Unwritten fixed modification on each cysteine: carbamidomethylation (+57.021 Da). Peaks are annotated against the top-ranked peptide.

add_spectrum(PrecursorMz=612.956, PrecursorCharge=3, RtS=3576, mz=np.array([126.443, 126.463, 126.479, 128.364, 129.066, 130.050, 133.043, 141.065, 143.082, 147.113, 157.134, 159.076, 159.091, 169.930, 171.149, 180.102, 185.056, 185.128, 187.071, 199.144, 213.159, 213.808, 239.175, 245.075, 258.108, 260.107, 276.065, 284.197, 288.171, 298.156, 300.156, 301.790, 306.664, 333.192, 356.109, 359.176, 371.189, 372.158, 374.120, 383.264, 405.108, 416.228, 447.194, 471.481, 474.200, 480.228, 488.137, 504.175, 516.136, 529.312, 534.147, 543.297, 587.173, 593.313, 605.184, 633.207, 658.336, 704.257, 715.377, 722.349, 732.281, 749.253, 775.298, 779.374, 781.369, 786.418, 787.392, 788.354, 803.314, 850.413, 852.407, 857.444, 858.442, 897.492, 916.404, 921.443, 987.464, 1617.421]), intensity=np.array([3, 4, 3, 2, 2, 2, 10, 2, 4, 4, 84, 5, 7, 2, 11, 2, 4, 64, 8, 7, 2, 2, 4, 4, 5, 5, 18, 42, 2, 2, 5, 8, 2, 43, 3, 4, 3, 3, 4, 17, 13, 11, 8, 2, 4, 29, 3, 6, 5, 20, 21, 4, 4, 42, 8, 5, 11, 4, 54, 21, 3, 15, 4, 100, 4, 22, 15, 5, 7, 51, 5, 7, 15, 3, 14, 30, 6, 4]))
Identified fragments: 129.066 = AG internal, 133.043 = Imm-C(cam), 143.082 = AA internal, 147.113 = y1, 157.134 = a2, 159.076 = GE-CO internal, 159.091 = Imm-W, 171.149 = VV-CO internal, 185.128 = b2, 187.071 = GE internal, 199.144 = VV internal, 213.159 = IV internal, 245.075 = DE internal, 258.108 = AGE internal, 260.107 = VC internal, 276.065 = CD internal, 284.197 = b3, 300.156 = GEL internal, 333.192 = y2, 356.109 = DEE-H2O internal, 359.176 = VVC internal, 374.120 = DEE internal, 383.264 = b4, 405.108 = CDE internal, 416.228 = y3-CH4SO, 474.200 = VVCD internal, 480.228 = y3, 504.175 = VCDE internal, 529.312 = y4-CH4SO, 534.147 = CDEE internal, 543.297 = b5, 593.313 = y4, 715.377 = y6-CH4SO, 722.349 = y5, 779.374 = y6, 786.418 = y7-CH4SO, 850.413 = y7, 916.404 = b8, 921.443 = y8
Assignment: AIVVCDEEAAGELM[Oxidation]WK, near certain
PTMs: oxidation on M14
Molecular formula: C79H125N19O27S2
Theoretical neutral mass: 1835.8434 Da
Bond coverage: 12 of 15
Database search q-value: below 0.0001
Source protein: glucosamine-6-phosphate deaminase (SMACR_03835, A0A8S8ZHP8)
Position in protein: 230-245
Taxon: Sordaria macrospora
Order not shown by the fragments: A1-I2, D6-E8

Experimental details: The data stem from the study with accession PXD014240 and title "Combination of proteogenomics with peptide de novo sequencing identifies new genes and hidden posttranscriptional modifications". In terms of species, the sample is from Sordaria macrospora. The sample: strain: R19027 (wild type); genotype: wild type; genome: PRJNA391581; material: mycelium; time: 7 days; medium: BMM liquid medium; method: trypsin digestion, pH 8. The protease used was trypsin.